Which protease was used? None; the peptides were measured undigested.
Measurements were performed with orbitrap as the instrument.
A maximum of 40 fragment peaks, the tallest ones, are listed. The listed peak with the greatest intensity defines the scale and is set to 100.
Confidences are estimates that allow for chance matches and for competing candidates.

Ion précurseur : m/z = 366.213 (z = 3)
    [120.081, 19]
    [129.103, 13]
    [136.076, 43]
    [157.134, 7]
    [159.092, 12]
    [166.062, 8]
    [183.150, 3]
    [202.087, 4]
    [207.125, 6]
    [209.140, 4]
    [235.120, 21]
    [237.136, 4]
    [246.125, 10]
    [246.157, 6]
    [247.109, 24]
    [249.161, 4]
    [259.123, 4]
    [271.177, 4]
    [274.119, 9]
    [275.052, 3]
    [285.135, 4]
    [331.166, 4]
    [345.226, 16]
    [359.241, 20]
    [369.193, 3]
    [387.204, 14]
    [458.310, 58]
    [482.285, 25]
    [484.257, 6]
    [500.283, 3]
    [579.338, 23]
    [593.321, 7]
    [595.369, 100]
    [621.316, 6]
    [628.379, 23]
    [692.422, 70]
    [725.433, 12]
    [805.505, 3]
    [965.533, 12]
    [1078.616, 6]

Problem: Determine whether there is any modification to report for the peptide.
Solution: Nope.

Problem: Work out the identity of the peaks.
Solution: y3 at 359.241 | y4 at 458.310 | y5 at 595.369 | y6 at 692.422 | y7 at 805.505 | b8 at 965.533 | y2-NH3 at 271.177 | b2-H2O at 274.119 | b3-H2O at 387.204 | b4-H2O at 484.257 | b5-H2O at 621.316 | int PH-CO at 207.125 | int HV-CO at 209.140 | int PH at 235.120 | int HV at 237.136 | immonium Y at 136.076

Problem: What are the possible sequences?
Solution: QYLPHVARL
ID confidence: 0.99

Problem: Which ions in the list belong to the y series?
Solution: y3, y4, y5, y6 and y7.

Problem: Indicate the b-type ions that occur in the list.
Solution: b8.